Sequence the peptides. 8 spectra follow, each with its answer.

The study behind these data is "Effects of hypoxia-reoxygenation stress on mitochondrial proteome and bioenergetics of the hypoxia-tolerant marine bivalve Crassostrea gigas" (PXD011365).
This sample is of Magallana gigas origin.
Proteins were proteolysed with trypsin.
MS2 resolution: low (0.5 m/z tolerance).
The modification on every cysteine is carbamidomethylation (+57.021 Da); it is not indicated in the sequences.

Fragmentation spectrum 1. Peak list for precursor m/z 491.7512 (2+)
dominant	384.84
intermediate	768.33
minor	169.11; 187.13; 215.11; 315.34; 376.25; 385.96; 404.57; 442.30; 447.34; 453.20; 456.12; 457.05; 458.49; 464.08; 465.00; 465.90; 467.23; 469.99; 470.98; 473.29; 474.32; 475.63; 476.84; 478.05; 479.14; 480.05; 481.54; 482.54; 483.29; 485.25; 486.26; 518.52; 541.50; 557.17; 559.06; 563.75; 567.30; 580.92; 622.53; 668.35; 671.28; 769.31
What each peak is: 215.11 b2; 384.84 y8++; 442.30 y9++; 479.14 b5-H2O; 482.54 p-H2O++; 557.17 y6; 768.33 y8; 769.31 y8 isotope
Leading candidate: VDPNAGNPAK
P(correct): 99%
Other possibilities: none
Modified residues: none
Neutral mass: 981.488 Da
Order not fixed by the main ion series: P3-N4, A5-K10

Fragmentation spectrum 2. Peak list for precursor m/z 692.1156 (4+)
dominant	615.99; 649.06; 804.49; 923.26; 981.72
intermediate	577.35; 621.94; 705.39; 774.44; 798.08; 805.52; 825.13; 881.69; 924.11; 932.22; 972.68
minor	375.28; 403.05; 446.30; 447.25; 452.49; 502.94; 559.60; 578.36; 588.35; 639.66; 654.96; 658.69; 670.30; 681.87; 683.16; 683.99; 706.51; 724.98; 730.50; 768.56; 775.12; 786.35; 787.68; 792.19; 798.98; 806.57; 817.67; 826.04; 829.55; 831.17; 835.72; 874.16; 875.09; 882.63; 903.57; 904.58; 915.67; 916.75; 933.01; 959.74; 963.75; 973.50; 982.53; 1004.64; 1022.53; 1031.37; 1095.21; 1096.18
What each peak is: 375.28 y3; 446.30 y4; 447.25 y4 isotope; 577.35 y5; 578.36 y5 isotope; 621.94 b16+++; 705.39 y6; 706.51 y6 isotope; 774.44 b20+++; 804.49 y7; 805.52 y7 isotope; 825.13 b14++; 881.69 b15++; 903.57 y8; 904.58 y8 isotope; 932.22 b16++; 972.68 b17-H2O++; 981.72 b17++; 1004.64 y9; 1095.21 b19++
Leading candidate: VYTAEETKHIFSELLTVVQMAVEK
P(correct): 90%
Other possibilities: none
Modified residues: none
Neutral mass: 2764.433 Da
Order not fixed by the main ion series: V1-L14, V22-K24

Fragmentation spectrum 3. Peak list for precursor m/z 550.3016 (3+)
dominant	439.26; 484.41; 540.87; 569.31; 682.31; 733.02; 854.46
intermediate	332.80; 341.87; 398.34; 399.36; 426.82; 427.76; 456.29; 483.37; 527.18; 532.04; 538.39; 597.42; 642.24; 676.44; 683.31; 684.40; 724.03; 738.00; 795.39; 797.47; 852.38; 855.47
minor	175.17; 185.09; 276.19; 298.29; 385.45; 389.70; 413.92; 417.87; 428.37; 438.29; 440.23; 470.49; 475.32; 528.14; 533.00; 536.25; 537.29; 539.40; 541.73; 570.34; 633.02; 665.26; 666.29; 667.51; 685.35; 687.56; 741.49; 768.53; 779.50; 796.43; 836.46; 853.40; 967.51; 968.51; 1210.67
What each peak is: 175.17 y1; 185.09 b2; 276.19 y2; 298.29 b3; 341.87 y5++; 398.34 y6++; 417.87 y7-H2O++; 426.82 y7++; 427.76 b9++; 438.29 b5-H2O; 439.26 y3; 440.23 y3 isotope; 456.29 b5; 475.32 b10-H2O++; 483.37 y8++; 484.41 b10++; 536.25 y4-H2O; 537.29 y4-NH3; 540.87 y9++; 569.31 b6; 570.34 b6 isotope; 597.42 y10++; 633.02 y11++; 665.26 y5-NH3; 676.44 y12++; 682.31 y5; 683.31 y5 isotope; 684.40 b7; 685.35 b7 isotope; 687.56 b13++; 724.03 y13-H2O++; 733.02 y13++; 738.00 b14++; 768.53 y14++; 779.50 b8-H2O; 795.39 y6; 796.43 y6 isotope; 797.47 b8; 836.46 b9-H2O; 852.38 y7; 853.40 y7 isotope; 854.46 b9; 855.47 b9 isotope; 967.51 b10; 968.51 b10 isotope; 1210.67 b12
Leading candidate: IALSAIDLGLQDYTR
P(correct): 99%
Other possibilities: none
Modified residues: none
Neutral mass: 1647.883 Da
Order not fixed by the main ion series: Q11-D12

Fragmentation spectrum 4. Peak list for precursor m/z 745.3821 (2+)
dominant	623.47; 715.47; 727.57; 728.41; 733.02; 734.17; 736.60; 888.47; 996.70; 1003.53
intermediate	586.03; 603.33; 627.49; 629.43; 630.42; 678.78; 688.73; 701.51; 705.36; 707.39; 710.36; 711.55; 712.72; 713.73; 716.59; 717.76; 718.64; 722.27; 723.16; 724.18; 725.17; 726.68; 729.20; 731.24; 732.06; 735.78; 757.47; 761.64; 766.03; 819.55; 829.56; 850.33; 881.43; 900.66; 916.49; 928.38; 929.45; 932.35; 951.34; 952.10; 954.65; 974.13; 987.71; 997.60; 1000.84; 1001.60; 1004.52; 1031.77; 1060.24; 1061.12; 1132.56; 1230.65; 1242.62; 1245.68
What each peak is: 623.47 y11++; 715.47 y6; 716.59 y6 isotope; 736.60 p-H2O++; 757.47 b7-H2O; 829.56 y7; 916.49 y8; 1003.53 y9; 1004.52 y9 isotope; 1132.56 y10; 1242.62 b11; 1245.68 y11
Leading candidate: LMLESSNPEQITK
P(correct): 99%
Other possibilities: none
Modified residues: none
Neutral mass: 1488.750 Da
Order not fixed by the main ion series: L1-M2, P8-I11, T12-K13

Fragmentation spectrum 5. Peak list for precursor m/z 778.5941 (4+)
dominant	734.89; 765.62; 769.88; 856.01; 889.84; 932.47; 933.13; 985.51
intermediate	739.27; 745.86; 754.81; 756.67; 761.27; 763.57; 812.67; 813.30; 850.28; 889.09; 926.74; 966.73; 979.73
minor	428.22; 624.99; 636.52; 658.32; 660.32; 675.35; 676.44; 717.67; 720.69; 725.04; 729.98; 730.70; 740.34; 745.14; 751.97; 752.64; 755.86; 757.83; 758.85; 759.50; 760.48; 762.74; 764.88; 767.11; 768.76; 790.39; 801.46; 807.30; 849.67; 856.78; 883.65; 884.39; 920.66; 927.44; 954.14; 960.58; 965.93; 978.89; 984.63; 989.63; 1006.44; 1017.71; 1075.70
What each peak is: 428.22 b5-H2O; 675.35 y6; 717.67 y20+++; 856.01 y24+++ or b25+++; 889.84 y25+++; 932.47 b19++; 985.51 y28+++; 1006.44 y9; 1075.70 y20++
Leading candidate: ASGTETENGDATAGENKTENKTDDQQGQSK
P(correct): 99%
Other possibilities: none
Modified residues: none
Neutral mass: 3110.347 Da
Order not fixed by the main ion series: A1-S2, G3-E5, T6-D10, A11-E19, N20-K21, T22-D24, Q25-K30

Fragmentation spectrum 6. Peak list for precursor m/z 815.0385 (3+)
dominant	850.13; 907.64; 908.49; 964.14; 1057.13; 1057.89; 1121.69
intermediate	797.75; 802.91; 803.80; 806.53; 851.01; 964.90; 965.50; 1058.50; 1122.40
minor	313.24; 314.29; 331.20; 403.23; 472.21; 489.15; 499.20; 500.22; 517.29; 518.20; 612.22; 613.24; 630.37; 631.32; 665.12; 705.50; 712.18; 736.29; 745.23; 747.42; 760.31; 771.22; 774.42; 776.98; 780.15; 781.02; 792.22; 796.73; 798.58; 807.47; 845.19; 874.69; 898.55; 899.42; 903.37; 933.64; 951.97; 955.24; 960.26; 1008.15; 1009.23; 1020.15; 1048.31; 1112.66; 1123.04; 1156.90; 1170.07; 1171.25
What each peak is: 313.24 b3-H2O; 331.20 b3; 517.29 b4; 630.37 b5; 665.12 y11++; 797.75 y13-H2O++ or y13-NH3++; 806.53 y13++; 850.13 y14++; 907.64 y15++; 964.14 y16++; 1057.13 y17++; 1121.69 y18++
Leading candidate: NSEWLDSPWGDFFVNKDQMK
P(correct): 90%
Other possibilities: none
Modified residues: none
Neutral mass: 2442.094 Da
Order not fixed by the main ion series: N1-S2, P8-W9, G10-K20

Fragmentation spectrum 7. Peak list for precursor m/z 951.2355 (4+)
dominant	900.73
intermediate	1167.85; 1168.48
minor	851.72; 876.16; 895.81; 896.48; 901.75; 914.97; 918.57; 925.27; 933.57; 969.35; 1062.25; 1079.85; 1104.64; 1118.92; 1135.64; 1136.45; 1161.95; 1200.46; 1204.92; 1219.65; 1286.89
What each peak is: 900.73 y24+++; 1135.64 y31+++; 1167.85 y32+++ or y21-NH3++
Leading candidate: FGPPPAPSLHTEYGDLSVTVELVDDVKDAIQHINK
P(correct): 90%
Other possibilities: none
Modified residues: none
Neutral mass: 3800.913 Da
Order not fixed by the main ion series: F1-P4, P5-T11, E12-K35

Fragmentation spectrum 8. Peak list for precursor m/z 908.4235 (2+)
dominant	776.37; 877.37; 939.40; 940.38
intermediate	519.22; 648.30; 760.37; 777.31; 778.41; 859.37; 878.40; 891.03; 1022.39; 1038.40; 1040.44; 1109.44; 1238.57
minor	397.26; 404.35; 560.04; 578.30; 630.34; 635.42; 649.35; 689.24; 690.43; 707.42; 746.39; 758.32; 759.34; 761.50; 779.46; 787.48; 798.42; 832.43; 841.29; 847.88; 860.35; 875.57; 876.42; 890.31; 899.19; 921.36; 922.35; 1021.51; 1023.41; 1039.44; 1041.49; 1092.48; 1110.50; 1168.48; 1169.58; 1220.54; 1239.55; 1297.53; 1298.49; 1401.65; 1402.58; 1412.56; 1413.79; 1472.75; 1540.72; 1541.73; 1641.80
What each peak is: 397.26 b4-H2O; 519.22 y4; 578.30 b5; 648.30 y5; 649.35 y5 isotope; 689.24 b6-H2O; 690.43 b6-H2O isotope; 707.42 b6; 758.32 y6-H2O; 759.34 y6-NH3; 760.37 b7-H2O; 761.50 b7-H2O isotope; 776.37 y6; 777.31 y6 isotope; 778.41 b7; 779.46 b7 isotope; 787.48 y13++; 859.37 b8-H2O; 860.35 b8-H2O isotope; 877.37 b8; 878.40 b8 isotope; 899.19 p-H2O++; 921.36 y7-H2O; 922.35 y7-NH3; 939.40 y7; 940.38 y7 isotope; 1021.51 y8-NH3; 1022.39 b9-H2O; 1023.41 b9-H2O isotope; 1038.40 y8; 1039.44 y8 isotope; 1040.44 b9; 1041.49 b9 isotope; 1092.48 y9-NH3; 1109.44 y9; 1110.50 y9 isotope; 1168.48 b10; 1169.58 b10 isotope; 1220.54 y10-H2O; 1238.57 y10; 1239.55 y10 isotope; 1297.53 b11; 1298.49 b11 isotope; 1401.65 y11; 1402.58 y11 isotope; 1412.56 b12; 1472.75 y12; 1540.72 b13; 1541.73 b13 isotope; 1641.80 b14
Leading candidate: ELTAYEAVYQEDQTR
P(correct): 99%
Other possibilities: none
Modified residues: none
Neutral mass: 1814.832 Da
Order not fixed by the main ion series: E1-L2